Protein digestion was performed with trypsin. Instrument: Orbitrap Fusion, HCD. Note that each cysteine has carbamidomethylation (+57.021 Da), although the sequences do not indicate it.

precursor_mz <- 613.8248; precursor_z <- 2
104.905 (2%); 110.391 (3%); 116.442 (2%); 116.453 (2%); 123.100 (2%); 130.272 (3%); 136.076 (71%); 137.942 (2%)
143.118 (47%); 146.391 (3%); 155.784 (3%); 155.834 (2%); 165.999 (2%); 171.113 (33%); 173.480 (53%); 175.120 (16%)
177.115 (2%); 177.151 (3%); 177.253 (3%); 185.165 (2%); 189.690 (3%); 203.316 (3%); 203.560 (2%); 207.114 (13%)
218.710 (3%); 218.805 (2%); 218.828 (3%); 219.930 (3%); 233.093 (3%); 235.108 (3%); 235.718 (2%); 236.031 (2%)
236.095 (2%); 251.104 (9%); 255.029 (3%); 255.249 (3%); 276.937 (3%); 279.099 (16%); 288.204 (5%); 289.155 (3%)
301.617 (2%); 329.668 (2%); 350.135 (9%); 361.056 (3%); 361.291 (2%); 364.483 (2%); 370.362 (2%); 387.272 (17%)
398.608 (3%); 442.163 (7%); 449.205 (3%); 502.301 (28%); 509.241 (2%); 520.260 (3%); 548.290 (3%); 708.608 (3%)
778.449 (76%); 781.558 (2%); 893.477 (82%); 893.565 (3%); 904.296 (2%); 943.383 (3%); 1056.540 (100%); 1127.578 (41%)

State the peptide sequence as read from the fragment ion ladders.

Neutral mass 1225.635 Da (precursor m/z 613.8248, 2+).

y ladder from the C-terminus, baseline water + proton = 19.018:
y1 175.120: +156.102 = R
y2 288.204: +113.084 = L/I
y3 387.272: +99.068 = V
y4 502.301: +115.029 = D
y6 778.449: +276.148 = a gap, perhaps L/I + Y
y7 893.477: +115.028 = D
y8 1056.540: +163.063 = Y
y9 1127.578: +71.038 = A
Remainder from the last y ion to MH+: 99.06 = V

The b series goes from the N-terminus, and its starting value is a proton (1.007):
b2 171.113: +170.106 = a gap, perhaps A + V, or G + L/I
b4 449.205: +278.092 = a gap, perhaps D + Y, or F + M, or M + M(+15.99)

The steps fix VAYD[276.148 Da]DVLR, where a mass stands for residues that they leave open. L stands for leucine or isoleucine, which have the same mass.

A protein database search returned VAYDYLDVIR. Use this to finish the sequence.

YL weighs 276.147, for the gap of 276.148.
Calculated mass 1225.634 Da; observed 1225.635 Da.

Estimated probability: 0.99
Assigned peaks: 1056.540 [y8+], 893.477 [y7+], 778.449 [y6+], 136.076 [Y immonium], 143.118 [a2+], 1127.578 [y9+], 171.113 [b2+], 502.301 [y4+], 387.272 [y3+], 175.120 [y1+], 279.099 [int. YD], 207.114 [int. AY-CO], 350.135 [int. AYD], 251.104 [int. YD-CO], 442.163 [int. YDY], 288.204 [y2+], 449.205 [b4+], 235.108 [int. AY], 520.260 [y8-NH3++]